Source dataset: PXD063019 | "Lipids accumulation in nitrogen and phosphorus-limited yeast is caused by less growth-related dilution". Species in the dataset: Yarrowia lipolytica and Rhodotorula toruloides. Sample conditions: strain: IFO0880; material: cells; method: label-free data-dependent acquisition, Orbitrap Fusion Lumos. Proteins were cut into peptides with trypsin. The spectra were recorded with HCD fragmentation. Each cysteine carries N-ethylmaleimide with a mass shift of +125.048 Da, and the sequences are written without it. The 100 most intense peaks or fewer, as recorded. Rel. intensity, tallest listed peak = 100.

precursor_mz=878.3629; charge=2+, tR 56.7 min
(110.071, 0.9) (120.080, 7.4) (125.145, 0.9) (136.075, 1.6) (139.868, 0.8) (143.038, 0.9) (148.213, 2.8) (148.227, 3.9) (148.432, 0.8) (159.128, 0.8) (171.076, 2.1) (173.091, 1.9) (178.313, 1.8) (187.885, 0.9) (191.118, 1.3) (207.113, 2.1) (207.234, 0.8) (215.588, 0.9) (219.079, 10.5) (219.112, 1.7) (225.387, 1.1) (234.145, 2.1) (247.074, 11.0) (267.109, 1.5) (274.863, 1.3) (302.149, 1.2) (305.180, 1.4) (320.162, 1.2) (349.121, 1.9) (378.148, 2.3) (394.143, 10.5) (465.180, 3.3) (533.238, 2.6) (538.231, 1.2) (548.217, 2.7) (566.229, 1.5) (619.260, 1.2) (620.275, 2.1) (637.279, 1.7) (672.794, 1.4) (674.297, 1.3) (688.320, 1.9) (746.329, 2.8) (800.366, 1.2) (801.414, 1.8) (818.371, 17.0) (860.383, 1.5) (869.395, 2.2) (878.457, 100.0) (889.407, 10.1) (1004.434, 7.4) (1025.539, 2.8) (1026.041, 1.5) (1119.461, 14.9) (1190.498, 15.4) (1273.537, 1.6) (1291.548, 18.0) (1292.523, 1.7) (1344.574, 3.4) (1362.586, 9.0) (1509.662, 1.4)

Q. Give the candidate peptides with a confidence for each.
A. DMFATADDAPTSCASK
Probability: 0.99

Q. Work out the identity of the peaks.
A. y12 at 1291.548 | y7 at 818.371 | y11 at 1190.498 | y10 at 1119.461 | b2 at 247.074 | b3 at 394.143 | a2 at 219.079 | y8 at 889.407 | y13 at 1362.586 | imm. F at 120.080 | y9 at 1004.434 | y13-H2O at 1344.574 | b4 at 465.180 | y14-H2O(2+) at 746.329 | b5-H2O at 548.217 | y4 at 533.238 | y5 at 620.275 | y2 at 234.145 | int AT at 173.091 | int FA at 219.112 | y12-H2O at 1273.537 | b5 at 566.229 | y14 at 1509.662 | y3 at 305.180 | y13-H2O(2+) at 672.794 | int FA-CO at 191.118 | int FAT at 320.162 | y7-H2O at 800.366 | a5 at 538.231 | int FAT-H2O at 302.149 | b6-H2O at 619.260

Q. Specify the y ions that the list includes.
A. y2, y3, y4, y5, y7, y8, y9, y10, y11, y12, y13 and y14.

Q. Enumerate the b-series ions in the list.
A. b2, b3, b4 and b5.

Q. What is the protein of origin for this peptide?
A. Glutamyl-tRNA(Gln) amidotransferase subunit A, mitochondrial (FGENESH: predicted gene_2.644, A0A0K3C7D5, Rhodotorula toruloides), residues 63 to 78.

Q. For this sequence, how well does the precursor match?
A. Using the theoretical m/z of 878.3637, one obtains an error of -0.9 ppm.